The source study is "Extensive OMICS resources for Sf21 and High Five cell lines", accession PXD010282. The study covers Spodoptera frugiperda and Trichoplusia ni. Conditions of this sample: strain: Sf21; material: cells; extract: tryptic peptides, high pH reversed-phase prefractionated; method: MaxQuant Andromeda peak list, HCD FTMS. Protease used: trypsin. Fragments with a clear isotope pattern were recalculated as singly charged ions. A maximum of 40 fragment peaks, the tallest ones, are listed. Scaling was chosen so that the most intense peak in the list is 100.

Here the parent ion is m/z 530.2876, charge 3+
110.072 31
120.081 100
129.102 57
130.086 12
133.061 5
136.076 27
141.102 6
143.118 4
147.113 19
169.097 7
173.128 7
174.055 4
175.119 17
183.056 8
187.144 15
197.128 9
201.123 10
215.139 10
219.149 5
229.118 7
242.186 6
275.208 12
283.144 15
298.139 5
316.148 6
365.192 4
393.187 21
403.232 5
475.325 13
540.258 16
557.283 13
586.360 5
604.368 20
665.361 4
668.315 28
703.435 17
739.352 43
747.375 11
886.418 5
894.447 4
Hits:
- (+27.99)-QVHFQAFVESLKK (90%)
PTMs: formylation on the N-terminus; Molecular formula: C74H113N19O20; Error: +0.0 ppm; Explained intensity: 72%; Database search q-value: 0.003; From protein: SFRICE_025813 (LOC118264679, A0A2H1W9H6); Position in protein: 58-70; Organism: Spodoptera frugiperda; Neutral mass: 1587.841 Da; Residues whose order the peaks leave open: Q1-H3, S10-L11
Ion assignments:
* 110.07 = Imm-H
* 120.08 = Imm-F
* 129.10 = y1-H2O
* 130.09 = y1-NH3
* 147.11 = y1
* 173.13 = SL-CO internal
* 201.12 = SL internal
* 229.12 = VE internal
* 242.19 = LK internal
* 275.21 = y2
* 298.14 = VES-H2O internal
* 316.15 = VES internal
* 365.19 = a3
* 393.19 = b3
* 475.33 = y4
* 540.26 = b4
* 586.36 = y5-H2O
* 604.37 = y5
* 668.32 = b5
* 703.44 = y6
* 739.35 = b6
* 886.42 = b7